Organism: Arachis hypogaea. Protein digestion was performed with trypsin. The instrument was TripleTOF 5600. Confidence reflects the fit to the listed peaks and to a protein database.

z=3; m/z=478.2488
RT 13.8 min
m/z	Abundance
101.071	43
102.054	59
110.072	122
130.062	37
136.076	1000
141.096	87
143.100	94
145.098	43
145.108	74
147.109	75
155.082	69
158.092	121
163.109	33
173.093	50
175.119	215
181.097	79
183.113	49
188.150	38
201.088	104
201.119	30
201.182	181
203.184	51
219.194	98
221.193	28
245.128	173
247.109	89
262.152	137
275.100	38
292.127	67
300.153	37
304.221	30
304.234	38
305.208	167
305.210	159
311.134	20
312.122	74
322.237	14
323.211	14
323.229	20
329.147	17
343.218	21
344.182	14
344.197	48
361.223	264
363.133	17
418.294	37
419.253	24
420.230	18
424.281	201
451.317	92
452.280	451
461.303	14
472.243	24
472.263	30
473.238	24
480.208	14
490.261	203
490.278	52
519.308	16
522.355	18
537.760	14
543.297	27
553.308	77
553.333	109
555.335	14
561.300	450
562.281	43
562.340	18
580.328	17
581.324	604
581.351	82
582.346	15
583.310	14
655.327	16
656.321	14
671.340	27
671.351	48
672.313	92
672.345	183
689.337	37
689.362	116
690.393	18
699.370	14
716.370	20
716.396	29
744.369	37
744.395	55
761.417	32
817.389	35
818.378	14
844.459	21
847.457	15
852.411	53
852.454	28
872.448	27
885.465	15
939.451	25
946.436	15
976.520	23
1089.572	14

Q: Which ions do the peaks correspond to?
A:
175.119 y1
262.152 y2
361.223 y3
490.261 y4
561.300 y5
689.362 y6
852.411 y7
452.280 b1
581.324 b2
744.395 b3
872.448 b4
158.092 y1-NH3
245.128 y2-NH3
344.197 y3-NH3
473.238 y4-NH3
543.297 y5-H2O
671.351 y6-H2O
424.281 a1
553.333 a2
716.396 a3
472.243 precursor-H2O+++
173.093 int. AE-CO
201.088 int. AE
300.153 int. AEV
311.134 int. QAE-H2O
329.147 int. QAE
101.071 imm(Q)
102.054 imm(E)
136.076 imm(Y)

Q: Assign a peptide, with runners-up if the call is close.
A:
1) (itraq8)-FEYQAEVSR - 99%

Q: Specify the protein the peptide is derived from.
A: Histidine kinase/HSP90-like ATPase domain-containing protein (Ahy_B05g076766, A0A444Z3X1), residues 88 to 96; number of other genes with the same peptide: 1.